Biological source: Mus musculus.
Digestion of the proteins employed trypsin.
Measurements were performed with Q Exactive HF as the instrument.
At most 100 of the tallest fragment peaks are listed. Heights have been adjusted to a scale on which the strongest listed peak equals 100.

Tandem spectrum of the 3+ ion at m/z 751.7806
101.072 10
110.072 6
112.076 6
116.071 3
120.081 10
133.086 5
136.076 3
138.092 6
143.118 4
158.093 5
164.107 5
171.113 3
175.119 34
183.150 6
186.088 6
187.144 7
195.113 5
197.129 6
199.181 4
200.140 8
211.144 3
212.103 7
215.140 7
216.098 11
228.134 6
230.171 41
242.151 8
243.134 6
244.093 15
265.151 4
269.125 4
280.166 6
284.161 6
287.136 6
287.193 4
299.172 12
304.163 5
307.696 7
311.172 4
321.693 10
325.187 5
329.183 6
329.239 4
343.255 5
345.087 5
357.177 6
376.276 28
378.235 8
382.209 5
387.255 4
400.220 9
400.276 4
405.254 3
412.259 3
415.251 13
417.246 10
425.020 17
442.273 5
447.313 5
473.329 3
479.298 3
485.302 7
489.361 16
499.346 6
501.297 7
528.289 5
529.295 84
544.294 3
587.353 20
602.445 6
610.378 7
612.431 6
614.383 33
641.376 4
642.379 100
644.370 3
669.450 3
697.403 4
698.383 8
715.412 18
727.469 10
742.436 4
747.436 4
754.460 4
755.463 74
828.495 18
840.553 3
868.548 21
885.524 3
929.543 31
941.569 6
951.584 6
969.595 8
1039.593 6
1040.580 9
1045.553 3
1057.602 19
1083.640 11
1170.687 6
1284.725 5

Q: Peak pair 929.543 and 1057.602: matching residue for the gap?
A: Delta = 128.059; match: glutamine (Q) (residue mass 128.059).

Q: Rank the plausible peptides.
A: [TMT6plex]-GQNLLLTNLQTIQGILER
How sure: very high, 99%

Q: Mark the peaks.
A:
175.119  y1
304.163  y2
417.246  y3
587.353  y5
715.412  y6
828.495  y7
929.543  y8
1057.602  y9
1170.687  y10
1284.725  y11
287.193  b1
415.251  b2
529.295  b3
642.379  b4
755.463  b5
868.548  b6
969.595  b7
1083.640  b8
158.093  y1-NH3
287.136  y2-NH3
400.220  y3-NH3
697.403  y6-H2O
698.383  y6-NH3
1039.593  y9-H2O
1040.580  y9-NH3
951.584  b7-H2O
387.255  a2
501.297  a3
614.383  a4
727.469  a5
840.553  a6
143.118  internal-GI-CO
171.113  internal-GI
186.088  internal-QG
187.144  internal-LT-CO
197.129  internal-LT-H2O
200.140  internal-NL-CO
215.140  internal-LT
216.098  internal-TN
228.134  internal-NL
242.151  internal-LQ
243.134  internal-LE
299.172  internal-IQG
311.172  internal-LTN-H2O
329.183  internal-LTN
412.259  internal-IQGI
101.072  Q immonium
230.171  tag ion
Probably co-isolated: [TMT6plex]-VAVLGASGGIGQPLSLLLK[TMT6plex] [z=3] - y1 376.276, b2 400.276, y2 489.361, b3 499.346, y3 602.445, b4 612.431, b5 669.450, b9 941.569